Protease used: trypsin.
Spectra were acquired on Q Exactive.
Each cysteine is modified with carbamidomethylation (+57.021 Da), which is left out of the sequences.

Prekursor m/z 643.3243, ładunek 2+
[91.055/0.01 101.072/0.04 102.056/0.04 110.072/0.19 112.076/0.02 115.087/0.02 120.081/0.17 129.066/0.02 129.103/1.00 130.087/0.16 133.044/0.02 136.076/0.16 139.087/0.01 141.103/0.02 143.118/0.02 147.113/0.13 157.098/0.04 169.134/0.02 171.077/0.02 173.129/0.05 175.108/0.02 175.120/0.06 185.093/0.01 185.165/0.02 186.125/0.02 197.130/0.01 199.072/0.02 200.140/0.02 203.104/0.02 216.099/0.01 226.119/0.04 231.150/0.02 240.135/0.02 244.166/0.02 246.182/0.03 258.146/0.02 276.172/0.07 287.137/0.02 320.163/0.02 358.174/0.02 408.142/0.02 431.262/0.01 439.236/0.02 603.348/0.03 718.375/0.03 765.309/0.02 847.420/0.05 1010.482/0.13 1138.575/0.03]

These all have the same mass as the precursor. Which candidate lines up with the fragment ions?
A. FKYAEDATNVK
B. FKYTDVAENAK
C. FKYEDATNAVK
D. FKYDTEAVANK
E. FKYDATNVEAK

C = FKYEDATNAVK. Count of matched b and y ions: 8 for A, 6 for B, 10 for C, 7 for D and 6 for E.

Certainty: near certain
Assigned peaks: 102.056: Imm-E; 120.081: Imm-F; 129.103: y1-H2O; 130.087: y1-NH3; 136.076: Imm-Y; 147.113: y1; 246.182: y2; 258.146: y5-NH3^2; 276.172: b2; 287.137: ATN internal; 358.174: ATNA internal; 408.142: YED internal; 431.262: y4; 439.236: b3; 603.348: y6; 718.375: y7; 847.420: y8; 1010.482: y9; 1138.575: y10